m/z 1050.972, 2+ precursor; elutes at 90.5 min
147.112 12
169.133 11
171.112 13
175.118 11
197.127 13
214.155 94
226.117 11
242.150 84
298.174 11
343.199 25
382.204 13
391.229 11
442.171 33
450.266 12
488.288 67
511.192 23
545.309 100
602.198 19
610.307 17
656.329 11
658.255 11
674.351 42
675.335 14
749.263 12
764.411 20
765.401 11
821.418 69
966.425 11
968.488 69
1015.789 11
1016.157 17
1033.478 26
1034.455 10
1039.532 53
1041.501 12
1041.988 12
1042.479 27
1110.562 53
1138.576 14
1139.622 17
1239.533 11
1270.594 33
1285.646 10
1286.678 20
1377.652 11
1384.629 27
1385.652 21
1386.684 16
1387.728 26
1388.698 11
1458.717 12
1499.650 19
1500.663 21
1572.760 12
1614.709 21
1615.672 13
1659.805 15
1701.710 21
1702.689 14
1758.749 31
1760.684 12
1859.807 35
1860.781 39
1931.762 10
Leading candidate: (cam)-LATGSDDNC(cam)AAFFEGPPFK, 0.80
Precursor neutral mass: 2099.929 Da
Ions assigned:
| m/z | ion |
|---|---|
| 147.112 | y1 |
| 171.112 | b1 |
| 214.155 | a2 |
| 242.150 | b2 |
| 343.199 | b3 |
| 382.204 | b4-H2O |
| 391.229 | y3 |
| 488.288 | y4 |
| 545.309 | y5 |
| 656.329 | y6-H2O |
| 674.351 | y6 |
| 821.418 | y7 |
| 968.488 | y8 |
| 1039.532 | y9 |
| 1110.562 | y10 |
| 1270.594 | y11 |
| 1384.629 | y12 |
| 1499.650 | y13 |
| 1500.663 | y13 isotope |
| 1614.709 | y14 |
| 1701.710 | y15 |
| 1758.749 | y16 |
| 1859.807 | y17 |

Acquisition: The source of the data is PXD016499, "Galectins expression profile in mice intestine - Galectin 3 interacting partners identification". The sample comes from Mus musculus. Experimental condition: strain: C57BL/6; material: jejunum enterocytes. Digestion was done with trypsin. The method of fragmentation was HCD.